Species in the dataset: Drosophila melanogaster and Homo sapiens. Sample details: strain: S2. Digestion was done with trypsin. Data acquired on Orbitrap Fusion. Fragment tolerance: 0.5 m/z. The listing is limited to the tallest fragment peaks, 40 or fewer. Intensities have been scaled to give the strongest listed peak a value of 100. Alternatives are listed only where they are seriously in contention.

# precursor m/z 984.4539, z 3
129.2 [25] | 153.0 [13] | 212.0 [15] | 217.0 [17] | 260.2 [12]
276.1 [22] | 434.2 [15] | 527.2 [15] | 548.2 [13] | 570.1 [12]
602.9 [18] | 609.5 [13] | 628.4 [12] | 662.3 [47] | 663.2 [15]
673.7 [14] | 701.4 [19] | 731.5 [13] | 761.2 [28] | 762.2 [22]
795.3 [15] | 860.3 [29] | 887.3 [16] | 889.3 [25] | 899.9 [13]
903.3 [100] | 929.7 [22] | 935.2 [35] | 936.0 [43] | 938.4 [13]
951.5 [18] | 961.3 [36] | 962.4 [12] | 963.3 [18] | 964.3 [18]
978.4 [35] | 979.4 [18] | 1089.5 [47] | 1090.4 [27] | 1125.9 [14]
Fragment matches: 260.2 y2; 276.1 b2; 434.2 y4; 548.2 y5; 602.9 b11^2+; 609.5 y13^2+; 662.3 y6; 663.2 y6 13C; 761.2 y7; 860.3 y8; 887.3 b20-18^2+; 889.3 b8; 951.5 b22-18^2+; 961.3 y9; 962.4 y9 13C; 978.4 precursor-18^3+; 1089.5 y11; 1090.4 y11 13C; 1125.9 y26^2+
What it could be:
#1 KM[Oxidation]PPC[Carbamidomethyl]ATSADEAGSGGGSGGAGATVVNNSSLK (90%)
Modifications: oxidation on M2 and carbamidomethylation on C5
Formula: C117H195N37O48S2
Theoretical neutral mass: 2950.3397 Da
Explained intensity: 48%
Neutral mass: 2950.340 Da
Order not shown by the fragments: K1-M2, P3-A6, T7-S8, A9-E11, A12-G19, G20-A21, G22-A23, L31-K32